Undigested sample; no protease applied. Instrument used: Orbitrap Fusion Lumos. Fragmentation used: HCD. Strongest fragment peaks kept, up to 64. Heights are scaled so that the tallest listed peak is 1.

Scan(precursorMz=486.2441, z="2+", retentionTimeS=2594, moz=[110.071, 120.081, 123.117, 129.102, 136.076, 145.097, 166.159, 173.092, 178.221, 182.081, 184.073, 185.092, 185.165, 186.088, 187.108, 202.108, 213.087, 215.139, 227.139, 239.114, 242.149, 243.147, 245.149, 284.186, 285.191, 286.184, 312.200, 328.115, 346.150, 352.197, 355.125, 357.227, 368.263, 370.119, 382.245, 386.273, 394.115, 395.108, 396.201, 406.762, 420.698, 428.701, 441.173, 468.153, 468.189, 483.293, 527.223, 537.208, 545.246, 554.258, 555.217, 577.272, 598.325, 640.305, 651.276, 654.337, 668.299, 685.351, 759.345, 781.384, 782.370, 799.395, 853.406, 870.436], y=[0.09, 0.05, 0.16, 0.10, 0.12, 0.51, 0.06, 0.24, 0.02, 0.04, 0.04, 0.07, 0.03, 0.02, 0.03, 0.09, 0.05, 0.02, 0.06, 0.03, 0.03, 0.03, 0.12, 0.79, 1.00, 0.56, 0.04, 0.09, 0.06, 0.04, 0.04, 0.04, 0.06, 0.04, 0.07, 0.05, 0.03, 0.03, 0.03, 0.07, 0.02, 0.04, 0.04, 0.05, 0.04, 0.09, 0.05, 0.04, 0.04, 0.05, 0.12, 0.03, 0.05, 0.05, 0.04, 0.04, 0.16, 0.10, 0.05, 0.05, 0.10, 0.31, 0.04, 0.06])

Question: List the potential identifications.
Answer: TANSDTHLL
Probability: 0.99

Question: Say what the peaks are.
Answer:
145.097	a2
799.395	y7
173.092	b2
685.351	y6
782.370	y7-NH3
483.293	y4
110.071	Imm-H
382.245	y3
870.436	y8
598.325	y5
781.384	y7-H2O
441.173	int. SDTH
352.197	int. THL
853.406	y8-NH3
242.149	y4++
420.698	b8++

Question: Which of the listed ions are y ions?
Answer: y3, y4, y5, y6, y7 and y8.

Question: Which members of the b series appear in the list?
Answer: b2 and b8.

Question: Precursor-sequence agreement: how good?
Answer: Compared with the calculated m/z (486.2433), the error amounts to +1.7 ppm.